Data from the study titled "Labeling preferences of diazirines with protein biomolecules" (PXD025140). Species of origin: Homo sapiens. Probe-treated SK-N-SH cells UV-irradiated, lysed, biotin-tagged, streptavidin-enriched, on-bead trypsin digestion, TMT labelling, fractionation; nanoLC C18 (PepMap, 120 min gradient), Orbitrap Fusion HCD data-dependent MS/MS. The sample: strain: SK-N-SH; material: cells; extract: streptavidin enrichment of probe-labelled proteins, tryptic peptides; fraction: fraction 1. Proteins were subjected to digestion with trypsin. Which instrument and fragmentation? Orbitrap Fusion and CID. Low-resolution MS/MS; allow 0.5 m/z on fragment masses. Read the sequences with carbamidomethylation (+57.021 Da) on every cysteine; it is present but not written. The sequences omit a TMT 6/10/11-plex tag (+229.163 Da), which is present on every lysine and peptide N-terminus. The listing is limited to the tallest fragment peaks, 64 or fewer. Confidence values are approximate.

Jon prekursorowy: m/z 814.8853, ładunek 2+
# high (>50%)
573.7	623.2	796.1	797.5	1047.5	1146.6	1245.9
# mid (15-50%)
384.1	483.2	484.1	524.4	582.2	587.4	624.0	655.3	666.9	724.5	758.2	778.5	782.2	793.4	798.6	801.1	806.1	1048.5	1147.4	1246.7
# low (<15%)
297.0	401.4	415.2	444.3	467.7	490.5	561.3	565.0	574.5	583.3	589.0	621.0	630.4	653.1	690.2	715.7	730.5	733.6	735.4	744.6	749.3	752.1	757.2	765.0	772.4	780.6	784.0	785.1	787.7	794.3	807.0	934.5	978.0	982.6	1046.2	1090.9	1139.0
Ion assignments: 297.0 is y2, 384.1 is y3, 483.2 is y4, 582.2 is y5, 806.1 is prec-H2O++, 934.5 is b6, 1047.5 is b7, 1048.5 is b7 iso1, 1146.6 is b8, 1147.4 is b8 iso1
Possible identities:
#1 TDMDNQIVVSDY (prob. 0.99)
Chemical formula: C66[13C]4H110N15[15N]O26S
Monoisotopic mass: 1627.7602 Da
Precursor mass error: -2.6 ppm
Share of listed intensity explained: 22%
Backbone bonds with an ion: 5 of 11
Protein match: T-complex protein 1 subunit delta (CCT4, P50991)
Position in protein: 258-269
Measured neutral mass: 1627.756 Da
Order taken from the database: T1-Q6, D11-Y12